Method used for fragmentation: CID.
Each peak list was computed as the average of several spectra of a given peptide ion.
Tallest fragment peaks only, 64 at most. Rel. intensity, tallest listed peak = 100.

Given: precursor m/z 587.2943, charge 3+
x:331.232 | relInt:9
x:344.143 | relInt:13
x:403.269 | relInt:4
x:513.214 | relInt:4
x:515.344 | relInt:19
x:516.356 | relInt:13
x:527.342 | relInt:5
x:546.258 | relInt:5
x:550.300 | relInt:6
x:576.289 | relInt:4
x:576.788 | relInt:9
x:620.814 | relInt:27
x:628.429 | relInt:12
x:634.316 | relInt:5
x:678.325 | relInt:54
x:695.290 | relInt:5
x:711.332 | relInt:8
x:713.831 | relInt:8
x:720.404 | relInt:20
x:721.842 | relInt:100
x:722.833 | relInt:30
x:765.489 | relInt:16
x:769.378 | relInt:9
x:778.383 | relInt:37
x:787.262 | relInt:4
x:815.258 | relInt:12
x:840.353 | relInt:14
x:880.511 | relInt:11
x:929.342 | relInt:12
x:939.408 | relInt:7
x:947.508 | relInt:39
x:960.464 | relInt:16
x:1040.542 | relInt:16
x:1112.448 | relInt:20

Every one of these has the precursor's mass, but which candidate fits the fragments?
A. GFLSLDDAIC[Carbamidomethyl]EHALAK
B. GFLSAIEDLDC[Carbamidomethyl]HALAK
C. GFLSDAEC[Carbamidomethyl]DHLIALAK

Selected: C, GFLSDAEC[Carbamidomethyl]DHLIALAK. b and y ion matches: 4 for A, 4 for B and 10 for C.

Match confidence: almost certain, 99%
Fragment matches: y3 (331.232); y5 (515.344); y5 isotope (516.356); y10-18^2 (576.289); y10-17^2 (576.788); y11^2 (620.814); y6 (628.429); y12^2 (678.325); y13^2 (721.842); y7 (765.489); y14-18^2 (769.378); y14^2 (778.383); y8 (880.511); y9 (1040.542)